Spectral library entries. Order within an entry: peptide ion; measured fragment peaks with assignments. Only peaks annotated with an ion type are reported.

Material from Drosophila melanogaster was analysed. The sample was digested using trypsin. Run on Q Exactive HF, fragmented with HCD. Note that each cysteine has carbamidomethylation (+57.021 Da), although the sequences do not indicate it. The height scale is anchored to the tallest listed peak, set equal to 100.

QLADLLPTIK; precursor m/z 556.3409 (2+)
84.045 | 6 = immonium Q-NH3;
84.082 | 100 = immonium K-NH3;
86.097 | 71 = immonium L/I;
129.103 | 63 = y1-H2O;
130.087 | 11 = y1-NH3;
147.113 | 24 = y1;
214.156 | 20 = a2;
224.139 | 11 = b2-H2O;
242.187 | 12 = y2-H2O;
411.188 | 13 = b4-NH3;
458.299 | 51 = y4;
547.337 | 14 = parent-H2O²⁺;
571.383 | 12 = y5;
636.372 | 12 = b6-H2O;
684.467 | 11 = y6;
799.487 | 15 = y7;
870.533 | 14 = y8
Match confidence: 99%

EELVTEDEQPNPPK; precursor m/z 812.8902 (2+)
129.103 | 10 = y1-H2O;
147.113 | 12 = y1;
231.097 | 25 = a2;
241.081 | 18 = b2-H2O;
244.166 | 30 = y2;
259.092 | 67 = b2;
341.218 | 88 = y3;
354.165 | 33 = b3-H2O;
372.175 | 40 = b3;
552.314 | 57 = y5;
554.288 | 13 = b5-H2O;
924.443 | 20 = y8;
1053.484 | 20 = y9;
1154.534 | 100 = y10;
1253.599 | 24 = y11
Match confidence: 99%

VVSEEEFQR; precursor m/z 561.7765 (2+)
84.045 | 6 = immonium E-H2O;
120.081 | 12 = immonium F;
171.149 | 100 = a2;
175.119 | 14 = y1;
187.108 | 5 = internal VS;
189.088 | 6 = internal SE-CO;
199.144 | 27 = b2;
217.082 | 7 = internal SE;
450.248 | 8 = y3;
579.289 | 12 = y4;
708.332 | 18 = y5;
837.367 | 10 = y6;
906.389 | 4 = y7-H2O;
924.406 | 95 = y7;
1023.474 | 8 = y8
Match confidence: 99%